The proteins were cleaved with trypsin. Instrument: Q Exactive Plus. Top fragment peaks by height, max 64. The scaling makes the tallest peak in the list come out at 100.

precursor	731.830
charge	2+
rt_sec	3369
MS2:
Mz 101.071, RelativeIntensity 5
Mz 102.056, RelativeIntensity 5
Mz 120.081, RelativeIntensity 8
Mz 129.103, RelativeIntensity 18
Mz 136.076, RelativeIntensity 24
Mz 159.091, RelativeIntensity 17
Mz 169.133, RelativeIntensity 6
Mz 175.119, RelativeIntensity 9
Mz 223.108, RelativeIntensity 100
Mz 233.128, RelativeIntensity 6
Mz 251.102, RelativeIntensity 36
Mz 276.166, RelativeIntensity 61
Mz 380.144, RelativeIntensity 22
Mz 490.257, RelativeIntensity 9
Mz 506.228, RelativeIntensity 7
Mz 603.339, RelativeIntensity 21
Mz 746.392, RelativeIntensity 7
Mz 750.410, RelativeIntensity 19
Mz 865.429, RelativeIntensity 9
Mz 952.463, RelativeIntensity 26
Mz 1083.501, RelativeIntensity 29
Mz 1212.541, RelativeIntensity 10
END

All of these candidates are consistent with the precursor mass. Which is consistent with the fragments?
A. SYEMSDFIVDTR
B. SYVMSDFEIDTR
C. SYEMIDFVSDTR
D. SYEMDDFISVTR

A fits best.

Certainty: confident
Peak labels:
102.06  imm E
120.08  imm F
136.08  imm Y
175.12  y1
223.11  a2
251.10  b2
276.17  y2
380.14  b3
490.26  y4
603.34  y5
750.41  y6
865.43  y7
952.46  y8
1083.50  y9
1212.54  y10